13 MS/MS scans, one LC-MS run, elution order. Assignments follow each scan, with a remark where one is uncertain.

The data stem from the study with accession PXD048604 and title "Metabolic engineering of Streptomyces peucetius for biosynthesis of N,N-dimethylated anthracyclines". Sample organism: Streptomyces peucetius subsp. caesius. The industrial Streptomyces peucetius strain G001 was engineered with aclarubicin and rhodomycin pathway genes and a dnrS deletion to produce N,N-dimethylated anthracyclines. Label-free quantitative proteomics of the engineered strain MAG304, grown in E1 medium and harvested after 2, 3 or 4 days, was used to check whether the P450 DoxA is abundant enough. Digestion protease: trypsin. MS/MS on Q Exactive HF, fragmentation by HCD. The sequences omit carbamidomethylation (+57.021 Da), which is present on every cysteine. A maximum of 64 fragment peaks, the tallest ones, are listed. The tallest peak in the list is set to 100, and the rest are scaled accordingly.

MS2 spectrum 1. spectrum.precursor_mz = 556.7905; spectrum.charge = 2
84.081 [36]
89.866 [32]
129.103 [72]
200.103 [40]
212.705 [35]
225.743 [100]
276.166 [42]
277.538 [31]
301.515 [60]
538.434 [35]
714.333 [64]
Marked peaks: {"84.08": "imm. K-NH3", "200.10": "b2", "276.17": "y2", "714.33": "y6"}
Assignment: AQAKPPEDTR (75%)

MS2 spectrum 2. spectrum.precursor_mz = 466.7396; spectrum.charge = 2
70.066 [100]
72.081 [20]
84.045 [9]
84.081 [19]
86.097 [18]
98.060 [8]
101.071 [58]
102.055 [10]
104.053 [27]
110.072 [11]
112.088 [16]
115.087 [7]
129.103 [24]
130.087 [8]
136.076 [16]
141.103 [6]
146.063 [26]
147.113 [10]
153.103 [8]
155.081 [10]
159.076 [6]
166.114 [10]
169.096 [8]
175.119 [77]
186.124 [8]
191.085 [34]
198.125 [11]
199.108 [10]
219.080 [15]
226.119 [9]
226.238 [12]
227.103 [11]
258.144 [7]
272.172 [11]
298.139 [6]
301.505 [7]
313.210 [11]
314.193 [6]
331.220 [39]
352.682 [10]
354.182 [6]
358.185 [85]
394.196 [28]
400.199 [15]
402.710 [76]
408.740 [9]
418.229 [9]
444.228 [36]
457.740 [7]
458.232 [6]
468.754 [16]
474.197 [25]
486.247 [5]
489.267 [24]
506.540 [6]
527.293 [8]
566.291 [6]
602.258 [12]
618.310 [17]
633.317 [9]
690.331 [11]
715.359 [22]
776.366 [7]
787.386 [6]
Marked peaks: -
Assignment: not identified

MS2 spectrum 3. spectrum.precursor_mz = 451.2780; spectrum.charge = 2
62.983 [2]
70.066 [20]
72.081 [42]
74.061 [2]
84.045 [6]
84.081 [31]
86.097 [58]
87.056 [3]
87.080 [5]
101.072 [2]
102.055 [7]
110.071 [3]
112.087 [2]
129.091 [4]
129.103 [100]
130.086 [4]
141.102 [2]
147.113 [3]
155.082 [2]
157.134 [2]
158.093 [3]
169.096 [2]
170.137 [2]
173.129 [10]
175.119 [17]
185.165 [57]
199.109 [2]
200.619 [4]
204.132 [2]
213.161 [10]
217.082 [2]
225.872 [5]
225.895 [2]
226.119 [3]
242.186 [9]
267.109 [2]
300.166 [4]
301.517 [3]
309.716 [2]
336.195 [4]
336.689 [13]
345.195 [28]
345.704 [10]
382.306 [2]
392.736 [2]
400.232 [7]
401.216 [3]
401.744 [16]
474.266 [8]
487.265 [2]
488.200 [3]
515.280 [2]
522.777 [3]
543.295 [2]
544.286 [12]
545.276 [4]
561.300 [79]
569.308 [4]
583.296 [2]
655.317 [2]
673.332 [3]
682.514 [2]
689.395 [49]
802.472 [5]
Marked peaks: {"72.08": "imm. V", "84.05": "imm. E-H2O", "84.08": "imm. K-NH3", "86.10": "imm. L/I", "102.06": "imm. E", "112.09": "imm. R-NH3", "158.09": "y1-NH3", "175.12": "y1", "185.17": "a2", "213.16": "b2", "217.08": "int SE", "242.19": "int LK", "336.20": "y6-H2O++", "336.69": "y6-NH3++", "345.20": "y6++", "392.74": "y7-H2O++", "401.74": "y7++", "474.27": "y4", "543.30": "y5-H2O", "561.30": "y5", "689.40": "y6", "802.47": "y7"}
Assignment: VLKSEGLR (80%)

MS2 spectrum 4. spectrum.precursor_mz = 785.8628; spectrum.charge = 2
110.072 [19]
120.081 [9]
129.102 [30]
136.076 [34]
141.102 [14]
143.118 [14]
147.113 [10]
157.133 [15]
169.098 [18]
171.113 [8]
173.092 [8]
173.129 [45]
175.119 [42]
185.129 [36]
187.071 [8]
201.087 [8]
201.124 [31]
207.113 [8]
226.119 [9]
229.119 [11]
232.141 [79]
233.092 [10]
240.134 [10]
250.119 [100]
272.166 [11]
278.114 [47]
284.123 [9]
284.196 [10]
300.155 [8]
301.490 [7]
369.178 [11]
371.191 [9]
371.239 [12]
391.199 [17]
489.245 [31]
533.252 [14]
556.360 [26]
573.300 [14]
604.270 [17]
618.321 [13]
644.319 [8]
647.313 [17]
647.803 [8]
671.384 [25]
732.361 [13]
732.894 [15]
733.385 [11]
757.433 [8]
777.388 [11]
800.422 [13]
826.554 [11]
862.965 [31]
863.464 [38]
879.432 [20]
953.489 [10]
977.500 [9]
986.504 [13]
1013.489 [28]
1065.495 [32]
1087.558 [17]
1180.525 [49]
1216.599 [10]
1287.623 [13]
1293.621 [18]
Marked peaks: {"136.08": "imm. Y", "175.12": "y1", "250.12": "a3", "278.11": "b3", "391.20": "b4", "533.25": "y10++", "647.31": "y6", "1065.50": "y10", "1180.53": "y11", "1293.62": "y12"}
Assignment: YGGLDYAPSADQASR (65%)

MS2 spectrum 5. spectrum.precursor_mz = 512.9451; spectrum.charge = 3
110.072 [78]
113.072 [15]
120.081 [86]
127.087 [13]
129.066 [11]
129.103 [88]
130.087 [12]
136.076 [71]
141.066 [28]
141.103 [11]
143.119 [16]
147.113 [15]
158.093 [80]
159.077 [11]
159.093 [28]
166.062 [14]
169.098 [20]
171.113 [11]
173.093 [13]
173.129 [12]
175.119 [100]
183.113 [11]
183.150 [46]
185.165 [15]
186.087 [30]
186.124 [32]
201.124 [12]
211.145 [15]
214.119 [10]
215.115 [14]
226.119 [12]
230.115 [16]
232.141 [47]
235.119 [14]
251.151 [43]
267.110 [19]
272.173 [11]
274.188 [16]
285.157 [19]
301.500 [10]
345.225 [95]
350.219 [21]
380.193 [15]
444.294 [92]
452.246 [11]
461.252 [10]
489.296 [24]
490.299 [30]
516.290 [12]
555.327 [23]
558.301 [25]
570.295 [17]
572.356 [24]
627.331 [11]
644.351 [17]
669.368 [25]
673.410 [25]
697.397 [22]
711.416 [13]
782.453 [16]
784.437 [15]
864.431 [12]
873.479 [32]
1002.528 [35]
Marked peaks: -
Assignment: no peptide assigned

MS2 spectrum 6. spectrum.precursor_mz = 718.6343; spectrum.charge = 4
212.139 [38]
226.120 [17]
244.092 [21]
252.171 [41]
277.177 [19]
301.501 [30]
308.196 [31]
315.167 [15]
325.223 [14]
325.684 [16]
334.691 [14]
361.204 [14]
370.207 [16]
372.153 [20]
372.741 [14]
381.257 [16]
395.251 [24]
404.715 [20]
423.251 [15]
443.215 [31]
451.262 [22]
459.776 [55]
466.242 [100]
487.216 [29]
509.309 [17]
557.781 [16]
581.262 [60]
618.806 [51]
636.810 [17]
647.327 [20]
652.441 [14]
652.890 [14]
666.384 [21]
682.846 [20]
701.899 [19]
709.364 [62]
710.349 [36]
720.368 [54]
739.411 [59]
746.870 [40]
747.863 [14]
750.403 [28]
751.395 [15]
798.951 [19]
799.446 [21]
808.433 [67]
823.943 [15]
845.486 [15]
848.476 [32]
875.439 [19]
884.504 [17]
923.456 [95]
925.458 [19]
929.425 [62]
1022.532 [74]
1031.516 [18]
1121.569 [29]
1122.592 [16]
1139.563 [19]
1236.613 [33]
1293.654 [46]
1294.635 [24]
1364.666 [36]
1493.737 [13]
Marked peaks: -
Assignment: unknown

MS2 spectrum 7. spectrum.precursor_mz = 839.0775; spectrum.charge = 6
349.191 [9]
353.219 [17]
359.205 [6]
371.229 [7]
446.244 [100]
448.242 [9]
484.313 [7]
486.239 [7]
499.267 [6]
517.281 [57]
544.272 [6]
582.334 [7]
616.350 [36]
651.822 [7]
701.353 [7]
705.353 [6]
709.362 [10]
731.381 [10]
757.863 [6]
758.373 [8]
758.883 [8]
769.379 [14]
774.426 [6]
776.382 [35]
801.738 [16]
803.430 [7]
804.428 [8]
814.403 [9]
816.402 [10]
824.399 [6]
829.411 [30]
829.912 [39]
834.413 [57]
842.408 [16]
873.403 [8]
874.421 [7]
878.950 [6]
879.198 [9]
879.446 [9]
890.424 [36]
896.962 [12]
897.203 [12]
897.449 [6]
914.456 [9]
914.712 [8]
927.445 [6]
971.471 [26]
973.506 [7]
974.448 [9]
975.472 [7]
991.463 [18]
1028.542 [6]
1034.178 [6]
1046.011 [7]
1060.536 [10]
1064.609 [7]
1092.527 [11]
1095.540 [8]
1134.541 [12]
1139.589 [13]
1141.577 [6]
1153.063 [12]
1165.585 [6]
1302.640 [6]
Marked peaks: -
Assignment: unassigned

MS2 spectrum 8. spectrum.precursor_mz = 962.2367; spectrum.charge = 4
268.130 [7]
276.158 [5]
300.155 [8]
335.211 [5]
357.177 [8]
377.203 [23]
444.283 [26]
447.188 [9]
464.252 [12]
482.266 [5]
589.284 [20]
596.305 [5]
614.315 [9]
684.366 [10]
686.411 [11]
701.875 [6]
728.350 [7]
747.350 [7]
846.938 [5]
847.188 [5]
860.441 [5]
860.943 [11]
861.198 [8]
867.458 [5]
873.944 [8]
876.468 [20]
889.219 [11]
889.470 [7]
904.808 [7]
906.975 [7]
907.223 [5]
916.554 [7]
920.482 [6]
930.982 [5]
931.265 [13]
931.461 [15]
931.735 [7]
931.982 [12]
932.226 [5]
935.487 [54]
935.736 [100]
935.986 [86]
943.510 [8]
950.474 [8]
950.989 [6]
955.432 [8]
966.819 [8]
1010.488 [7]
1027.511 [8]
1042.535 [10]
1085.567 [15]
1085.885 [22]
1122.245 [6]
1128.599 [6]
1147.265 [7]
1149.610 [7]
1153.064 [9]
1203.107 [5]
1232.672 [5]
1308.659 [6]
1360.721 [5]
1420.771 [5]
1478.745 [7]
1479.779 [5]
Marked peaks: -
Assignment: no reliable match

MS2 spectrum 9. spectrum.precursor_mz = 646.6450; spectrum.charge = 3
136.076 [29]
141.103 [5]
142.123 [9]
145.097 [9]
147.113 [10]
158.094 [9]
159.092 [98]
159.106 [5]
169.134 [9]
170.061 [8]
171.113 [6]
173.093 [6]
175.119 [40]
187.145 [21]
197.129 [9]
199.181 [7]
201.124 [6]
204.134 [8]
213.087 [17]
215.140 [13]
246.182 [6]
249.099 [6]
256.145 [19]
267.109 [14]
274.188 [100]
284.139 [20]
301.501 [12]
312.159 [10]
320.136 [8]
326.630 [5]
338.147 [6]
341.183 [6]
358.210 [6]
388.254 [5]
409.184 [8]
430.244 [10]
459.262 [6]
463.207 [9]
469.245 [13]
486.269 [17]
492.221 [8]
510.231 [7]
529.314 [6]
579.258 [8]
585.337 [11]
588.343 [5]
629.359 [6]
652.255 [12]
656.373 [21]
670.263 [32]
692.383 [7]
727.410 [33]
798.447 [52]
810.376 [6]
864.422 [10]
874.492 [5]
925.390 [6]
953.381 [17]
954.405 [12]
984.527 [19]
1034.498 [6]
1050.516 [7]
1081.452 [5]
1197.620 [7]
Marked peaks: -
Assignment: unidentified

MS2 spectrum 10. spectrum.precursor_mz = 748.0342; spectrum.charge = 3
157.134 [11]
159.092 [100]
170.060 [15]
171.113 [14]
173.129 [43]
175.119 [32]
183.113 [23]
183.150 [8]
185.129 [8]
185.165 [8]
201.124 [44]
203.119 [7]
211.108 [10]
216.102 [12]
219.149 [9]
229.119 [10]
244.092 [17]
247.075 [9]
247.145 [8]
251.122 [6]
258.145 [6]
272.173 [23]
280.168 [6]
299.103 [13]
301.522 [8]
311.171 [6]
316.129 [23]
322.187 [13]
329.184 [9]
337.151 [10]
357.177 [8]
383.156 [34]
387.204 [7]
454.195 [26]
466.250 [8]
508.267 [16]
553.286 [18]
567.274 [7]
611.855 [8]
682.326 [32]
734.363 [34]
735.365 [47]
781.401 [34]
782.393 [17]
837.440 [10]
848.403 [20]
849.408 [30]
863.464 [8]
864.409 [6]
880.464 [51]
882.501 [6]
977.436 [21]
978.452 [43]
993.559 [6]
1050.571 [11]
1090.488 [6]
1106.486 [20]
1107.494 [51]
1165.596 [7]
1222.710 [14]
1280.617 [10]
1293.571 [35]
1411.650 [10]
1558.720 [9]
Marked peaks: -
Assignment: no confident match

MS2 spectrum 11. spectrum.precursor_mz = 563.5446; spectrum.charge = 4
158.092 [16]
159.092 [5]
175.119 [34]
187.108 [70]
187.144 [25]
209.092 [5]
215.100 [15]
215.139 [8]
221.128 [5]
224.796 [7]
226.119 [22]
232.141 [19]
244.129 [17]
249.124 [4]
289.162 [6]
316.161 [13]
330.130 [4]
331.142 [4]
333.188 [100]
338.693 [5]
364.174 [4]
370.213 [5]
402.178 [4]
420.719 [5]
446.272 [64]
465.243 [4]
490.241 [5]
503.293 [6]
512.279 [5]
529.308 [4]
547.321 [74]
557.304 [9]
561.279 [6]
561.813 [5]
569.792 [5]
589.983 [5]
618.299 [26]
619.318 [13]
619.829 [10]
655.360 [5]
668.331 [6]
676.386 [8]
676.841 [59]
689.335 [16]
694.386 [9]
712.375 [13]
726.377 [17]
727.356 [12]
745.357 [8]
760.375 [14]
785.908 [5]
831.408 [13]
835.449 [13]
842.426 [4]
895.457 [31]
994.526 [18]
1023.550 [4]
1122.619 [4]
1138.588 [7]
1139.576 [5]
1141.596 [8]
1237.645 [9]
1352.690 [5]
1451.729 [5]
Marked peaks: {"158.09": "y1-NH3", "175.12": "y1", "187.14": "int LT-CO", "215.14": "int LT", "221.13": "int FT-CO", "226.12": "int ATA-H2O", "232.14": "y2", "244.13": "int ATA", "249.12": "int FT", "316.16": "y3-NH3", "333.19": "y3", "338.69": "y6-H2O++", "446.27": "y4", "529.31": "y5-H2O", "547.32": "y5", "668.33": "y12-NH3++", "694.39": "y6", "1352.69": "y12"}
Assignment: GATAPAYPGLTDSARQFTLTGR (90%)
Looks chimeric with: CLGALETLAAAGAWER (3+, m/z 563.62): b3 331.14, b4 402.18, y3 490.24, y4 561.28, y5 618.30, y6 689.34, b7 745.36, y7 760.38, y8 831.41

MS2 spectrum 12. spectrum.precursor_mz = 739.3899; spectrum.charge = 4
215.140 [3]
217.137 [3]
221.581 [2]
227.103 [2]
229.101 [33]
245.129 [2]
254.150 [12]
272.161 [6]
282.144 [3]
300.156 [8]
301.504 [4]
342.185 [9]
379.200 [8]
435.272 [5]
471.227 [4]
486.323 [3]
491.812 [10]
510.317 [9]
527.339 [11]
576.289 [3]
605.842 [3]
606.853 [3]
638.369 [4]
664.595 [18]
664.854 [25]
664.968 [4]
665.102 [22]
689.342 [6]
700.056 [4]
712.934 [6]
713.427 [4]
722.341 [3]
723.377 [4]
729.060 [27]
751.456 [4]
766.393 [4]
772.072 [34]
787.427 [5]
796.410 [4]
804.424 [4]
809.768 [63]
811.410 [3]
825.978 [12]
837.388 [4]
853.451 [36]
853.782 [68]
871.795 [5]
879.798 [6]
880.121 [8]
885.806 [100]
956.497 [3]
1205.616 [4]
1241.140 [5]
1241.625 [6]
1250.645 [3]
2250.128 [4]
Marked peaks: {"215.14": "int IT", "227.10": "int PE", "229.10": "int PM", "272.16": "a3", "282.14": "b3-H2O", "300.16": "b3", "342.19": "int IPM", "379.20": "b4-H2O", "435.27": "y7++", "471.23": "int PMLE", "491.81": "y8++", "510.32": "y4-NH3", "527.34": "y4", "606.85": "y10++", "638.37": "y5-NH3", "700.06": "y17+++", "712.93": "y12++", "729.06": "y18+++", "751.46": "y6-NH3", "772.07": "y19+++", "809.77": "y20+++", "825.98": "y14++", "853.45": "y21+++", "853.78": "y21+++ 13C", "885.81": "y22+++", "1205.62": "b21-H2O++"}
Assignment: EGIPMLESCMRPELVTEITLQPVRR (99%)

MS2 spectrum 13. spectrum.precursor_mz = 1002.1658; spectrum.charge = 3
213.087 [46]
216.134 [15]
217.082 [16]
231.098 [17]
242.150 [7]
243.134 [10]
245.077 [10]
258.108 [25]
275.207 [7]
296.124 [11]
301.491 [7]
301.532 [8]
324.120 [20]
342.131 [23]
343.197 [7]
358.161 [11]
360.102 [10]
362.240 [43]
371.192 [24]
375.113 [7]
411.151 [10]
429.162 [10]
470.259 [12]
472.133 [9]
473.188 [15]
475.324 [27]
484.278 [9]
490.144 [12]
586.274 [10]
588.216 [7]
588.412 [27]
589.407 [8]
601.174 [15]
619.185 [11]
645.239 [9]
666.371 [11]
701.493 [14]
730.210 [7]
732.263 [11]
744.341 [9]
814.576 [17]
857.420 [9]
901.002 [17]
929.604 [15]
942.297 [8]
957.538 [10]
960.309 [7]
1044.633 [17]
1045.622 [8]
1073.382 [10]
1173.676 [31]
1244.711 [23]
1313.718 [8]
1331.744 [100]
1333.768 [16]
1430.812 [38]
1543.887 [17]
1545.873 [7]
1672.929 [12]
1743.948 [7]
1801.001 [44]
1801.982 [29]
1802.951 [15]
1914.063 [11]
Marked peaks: {"213.09": "b2-H2O", "216.13": "int SK", "217.08": "int ES", "231.10": "b2", "242.15": "int IGA", "243.13": "int EL", "245.08": "int DE", "258.11": "int GAE", "275.21": "y2", "342.13": "b3-H2O", "358.16": "int DEL", "360.10": "int DDE", "362.24": "y3", "371.19": "int IGAE", "375.11": "int SGDD", "429.16": "b4-H2O", "473.19": "int DDEL", "475.32": "y4", "588.41": "y5", "666.37": "y12++", "701.49": "y6", "814.58": "y7", "901.00": "y17++", "929.60": "y8", "957.54": "y18++", "960.31": "b9-H2O", "1044.63": "y9", "1073.38": "b10-H2O", "1173.68": "y10", "1244.71": "y11", "1313.72": "y12-H2O", "1331.74": "y12", "1430.81": "y13", "1543.89": "y14", "1672.93": "y15", "1801.00": "y17", "1914.06": "y18"}
Assignment: ETESGDDDELIGAELVSAEDDLLLISKK (95%); ETEDGSDDELIGAELVSAEDDLLLISKK (5%)